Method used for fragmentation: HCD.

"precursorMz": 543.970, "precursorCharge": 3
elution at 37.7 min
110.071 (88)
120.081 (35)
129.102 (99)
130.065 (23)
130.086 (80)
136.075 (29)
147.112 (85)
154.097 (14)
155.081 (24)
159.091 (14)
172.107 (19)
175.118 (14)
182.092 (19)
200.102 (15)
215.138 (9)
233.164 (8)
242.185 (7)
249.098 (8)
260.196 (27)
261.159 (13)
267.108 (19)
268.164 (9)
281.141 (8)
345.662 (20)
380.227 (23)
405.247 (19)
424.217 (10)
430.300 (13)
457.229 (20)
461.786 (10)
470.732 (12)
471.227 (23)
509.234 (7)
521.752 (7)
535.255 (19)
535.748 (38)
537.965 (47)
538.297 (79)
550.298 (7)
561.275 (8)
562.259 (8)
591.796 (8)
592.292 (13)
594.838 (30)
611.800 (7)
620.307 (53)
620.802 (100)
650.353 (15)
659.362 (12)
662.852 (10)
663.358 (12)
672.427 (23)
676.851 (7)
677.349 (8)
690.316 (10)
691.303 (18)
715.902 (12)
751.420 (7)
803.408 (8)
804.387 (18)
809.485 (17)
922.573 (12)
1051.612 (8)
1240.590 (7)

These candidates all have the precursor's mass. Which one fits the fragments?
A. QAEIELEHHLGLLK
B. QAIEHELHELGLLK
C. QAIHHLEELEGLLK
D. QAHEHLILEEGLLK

Option B.

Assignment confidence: 99%
Fragment annotation:
b11-NH3++: 620.802
y1-H2O: 129.102
immonium H: 110.071
y1: 147.112
y1-NH3: 130.086
prec-NH3+++: 538.297
b11-H2O++: 620.307
prec-H2O+++: 537.965
b9-NH3++: 535.748
y10++: 594.838
y2: 260.196
y6: 672.427
b8-NH3++: 471.227
b6-H2O++: 345.662
a2: 172.107
int EH: 267.108
b9-H2O++: 535.255
b2-H2O: 182.092
y7++: 405.247
b7-NH3: 804.387
b6-NH3: 691.303
y7: 809.485
y11-H2O++: 650.353
b2: 200.102
y4: 430.300
b10-NH3++: 592.292
y8: 922.573
y11++: 659.362
b8-H2O++: 470.732
y12++: 715.902
b4-H2O: 424.217
y8++: 461.786
b6-H2O: 690.316
b5-H2O++: 281.141
b5-H2O: 561.275
int EH-H2O: 249.098
b5-NH3: 562.259
b7-H2O: 803.408
b12-H2O++ isotope: 677.349
y9: 1051.612
b10-H2O++: 591.796
b12-H2O++: 676.851
y2-H2O: 242.185
int IEHE: 509.234
y13++: 751.420
b11-NH3: 1240.590